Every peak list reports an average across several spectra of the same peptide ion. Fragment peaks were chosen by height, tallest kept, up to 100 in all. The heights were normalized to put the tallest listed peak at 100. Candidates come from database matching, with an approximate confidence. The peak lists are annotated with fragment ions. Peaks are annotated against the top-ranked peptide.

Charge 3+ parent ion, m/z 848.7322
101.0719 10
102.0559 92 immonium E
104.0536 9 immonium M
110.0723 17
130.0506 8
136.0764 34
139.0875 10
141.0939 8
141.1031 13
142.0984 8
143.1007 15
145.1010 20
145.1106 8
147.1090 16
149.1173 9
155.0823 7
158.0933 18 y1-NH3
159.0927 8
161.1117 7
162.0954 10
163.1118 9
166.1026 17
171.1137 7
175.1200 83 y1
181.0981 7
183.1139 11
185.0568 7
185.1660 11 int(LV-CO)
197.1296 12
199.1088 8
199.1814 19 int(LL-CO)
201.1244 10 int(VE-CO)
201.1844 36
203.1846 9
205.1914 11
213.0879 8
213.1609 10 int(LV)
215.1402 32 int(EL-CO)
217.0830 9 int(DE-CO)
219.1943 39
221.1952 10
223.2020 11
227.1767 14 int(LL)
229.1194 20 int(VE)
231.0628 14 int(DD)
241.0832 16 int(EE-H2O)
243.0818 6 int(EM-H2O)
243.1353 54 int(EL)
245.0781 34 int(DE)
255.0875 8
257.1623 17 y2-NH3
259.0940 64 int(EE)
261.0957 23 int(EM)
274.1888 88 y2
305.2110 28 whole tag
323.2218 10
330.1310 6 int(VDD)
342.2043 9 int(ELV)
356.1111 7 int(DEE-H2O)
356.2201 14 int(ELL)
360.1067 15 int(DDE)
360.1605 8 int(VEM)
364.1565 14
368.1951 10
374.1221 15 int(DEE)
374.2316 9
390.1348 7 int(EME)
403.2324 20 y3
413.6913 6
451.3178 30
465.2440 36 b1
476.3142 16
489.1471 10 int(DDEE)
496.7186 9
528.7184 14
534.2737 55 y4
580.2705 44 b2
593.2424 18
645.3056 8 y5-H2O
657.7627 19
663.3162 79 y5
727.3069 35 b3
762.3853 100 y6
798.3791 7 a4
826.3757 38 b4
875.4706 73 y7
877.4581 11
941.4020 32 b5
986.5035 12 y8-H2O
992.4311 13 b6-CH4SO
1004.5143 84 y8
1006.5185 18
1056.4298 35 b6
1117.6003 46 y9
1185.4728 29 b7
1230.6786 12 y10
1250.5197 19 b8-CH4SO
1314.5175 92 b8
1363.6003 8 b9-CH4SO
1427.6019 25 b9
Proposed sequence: (itraq8)-C(cam)DM(ox)VDDEELLELVEMEVR, 99%
Modifications: an iTRAQ 8-plex tag on the N-terminus, carbamidomethylation on C1 and oxidation on M3 | Elemental formula: C98[13C]7H174N25[15N]O40S3 | Theoretical neutral mass: 2543.1748 Da | Matched intensity: 73% | Bond coverage: 17 of 17 | Order not shown by the fragments: none

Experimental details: The sample material stems from Escherichia coli. Ions fragmented via HCD.